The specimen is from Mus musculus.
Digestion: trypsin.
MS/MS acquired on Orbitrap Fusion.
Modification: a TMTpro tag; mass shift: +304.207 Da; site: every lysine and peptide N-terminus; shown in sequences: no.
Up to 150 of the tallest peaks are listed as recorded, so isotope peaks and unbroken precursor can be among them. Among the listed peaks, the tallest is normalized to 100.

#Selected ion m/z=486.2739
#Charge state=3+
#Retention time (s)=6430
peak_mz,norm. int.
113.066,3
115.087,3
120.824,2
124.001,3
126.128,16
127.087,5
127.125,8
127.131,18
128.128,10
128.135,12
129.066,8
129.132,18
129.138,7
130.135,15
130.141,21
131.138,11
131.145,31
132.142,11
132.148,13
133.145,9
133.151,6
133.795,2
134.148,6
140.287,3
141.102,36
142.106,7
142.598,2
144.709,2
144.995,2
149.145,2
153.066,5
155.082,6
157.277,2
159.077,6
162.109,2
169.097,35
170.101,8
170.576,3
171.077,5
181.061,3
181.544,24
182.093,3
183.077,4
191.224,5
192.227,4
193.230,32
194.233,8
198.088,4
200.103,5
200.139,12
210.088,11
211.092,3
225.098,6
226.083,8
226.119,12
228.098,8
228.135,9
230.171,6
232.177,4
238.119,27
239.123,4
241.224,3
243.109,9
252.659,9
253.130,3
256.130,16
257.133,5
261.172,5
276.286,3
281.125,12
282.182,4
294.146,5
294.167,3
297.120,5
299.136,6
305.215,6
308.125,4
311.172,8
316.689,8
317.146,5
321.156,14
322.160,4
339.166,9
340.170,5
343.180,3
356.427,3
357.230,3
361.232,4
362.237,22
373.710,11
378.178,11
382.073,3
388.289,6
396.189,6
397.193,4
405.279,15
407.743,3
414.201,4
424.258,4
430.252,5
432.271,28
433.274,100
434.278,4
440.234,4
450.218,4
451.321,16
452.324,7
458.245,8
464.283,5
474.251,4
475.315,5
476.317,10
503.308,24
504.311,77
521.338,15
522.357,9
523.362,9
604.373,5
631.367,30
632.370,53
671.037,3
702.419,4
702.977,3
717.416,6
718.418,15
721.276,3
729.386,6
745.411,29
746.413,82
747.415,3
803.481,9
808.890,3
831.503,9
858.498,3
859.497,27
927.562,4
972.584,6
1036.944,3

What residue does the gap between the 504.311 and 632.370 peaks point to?
The two peaks differ by 128.059; this matches glutamine (Q), residue mass 128.059.

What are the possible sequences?
1. QAQGDMAK (90%)

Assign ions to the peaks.
b1 (433.274); b2 (504.311); b3 (632.370); reporter (131.145); reporter (130.141); reporter (127.131); reporter (129.132); y1 (451.321); reporter (126.128); a1 (405.279); reporter (130.135); reporter (132.148); reporter (128.135); reporter (132.142); reporter (131.138); reporter (128.128); a2 (476.317); reporter (133.145); y2 (522.357); reporter (127.125); y1 M+1 (452.324); reporter (129.138); reporter (134.148); reporter (133.151); tag ion (305.215); a3 (604.373); b1 M+1 (434.278)